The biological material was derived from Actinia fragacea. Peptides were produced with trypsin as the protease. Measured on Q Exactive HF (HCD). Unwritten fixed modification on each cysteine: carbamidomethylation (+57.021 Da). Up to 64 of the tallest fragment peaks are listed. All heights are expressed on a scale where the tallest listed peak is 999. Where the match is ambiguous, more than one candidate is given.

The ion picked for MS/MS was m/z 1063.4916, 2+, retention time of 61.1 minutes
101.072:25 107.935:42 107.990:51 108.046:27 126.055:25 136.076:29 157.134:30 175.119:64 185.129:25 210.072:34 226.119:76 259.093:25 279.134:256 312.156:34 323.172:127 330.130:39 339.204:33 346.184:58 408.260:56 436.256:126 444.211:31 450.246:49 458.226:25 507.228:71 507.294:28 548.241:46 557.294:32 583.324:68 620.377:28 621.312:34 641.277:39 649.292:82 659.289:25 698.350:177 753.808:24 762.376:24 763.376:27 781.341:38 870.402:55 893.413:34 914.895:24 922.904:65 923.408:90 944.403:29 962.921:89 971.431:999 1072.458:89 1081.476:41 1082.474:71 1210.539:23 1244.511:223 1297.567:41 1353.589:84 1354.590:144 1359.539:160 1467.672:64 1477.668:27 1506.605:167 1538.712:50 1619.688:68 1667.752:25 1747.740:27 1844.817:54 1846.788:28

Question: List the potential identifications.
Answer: ALPPQIFN(deam)GDQYCGNFQR 99%

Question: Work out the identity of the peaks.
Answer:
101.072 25 imm. Q
107.935 42 unassigned
107.990 51 unassigned
108.046 27 unassigned
126.055 25 unassigned
136.076 29 imm. Y
157.134 30 a2
175.119 64 y1
185.129 25 b2
210.072 34 unassigned
226.119 76 int. PQ
259.093 25 unassigned
279.134 256 unassigned
312.156 34 unassigned
323.172 127 int. PPQ
330.130 39 unassigned
339.204 33 int. PQI
346.184 58 unassigned
408.260 56 unassigned
436.256 126 int. LPPQ
444.211 31 unassigned
450.246 49 y3
458.226 25 unassigned
507.228 71 unassigned
507.294 28 b5
548.241 46 unassigned
557.294 32 unassigned
583.324 68 int. PPQIF
620.377 28 b6
621.312 34 y5
641.277 39 unassigned
649.292 82 unassigned
659.289 25 unassigned
698.350 177 int. PPQIFN(deam)
753.808 24 y12++
762.376 24 unassigned
763.376 27 unassigned
781.341 38 y6
870.402 55 unassigned
893.413 34 unassigned
914.895 24 unassigned
922.904 65 y15++
923.408 90 y15++ isotope
944.403 29 y7
962.921 89 y16-NH3++
971.431 999 y16++
1072.458 89 y8
1081.476 41 unassigned
1082.474 71 unassigned
1210.539 23 unassigned
1244.511 223 y10
1297.567 41 unassigned
1353.589 84 unassigned
1354.590 144 unassigned
1359.539 160 y11
1467.672 64 unassigned
1477.668 27 unassigned
1506.605 167 y12
1538.712 50 unassigned
1619.688 68 y13
1667.752 25 unassigned
1747.740 27 y14
1844.817 54 y15
1846.788 28 unassigned

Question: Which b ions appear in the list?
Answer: b2, b5 and b6.

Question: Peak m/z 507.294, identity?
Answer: m/z 507.294, ion b5, the first 5 residues (ALPPQ), charge 1+.

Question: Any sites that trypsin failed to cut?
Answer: No site was missed.

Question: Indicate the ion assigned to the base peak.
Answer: m/z 971.431 represents y16++, namely the last 16 residues (PPQIFNGDQYCGNFQR), charge 2+.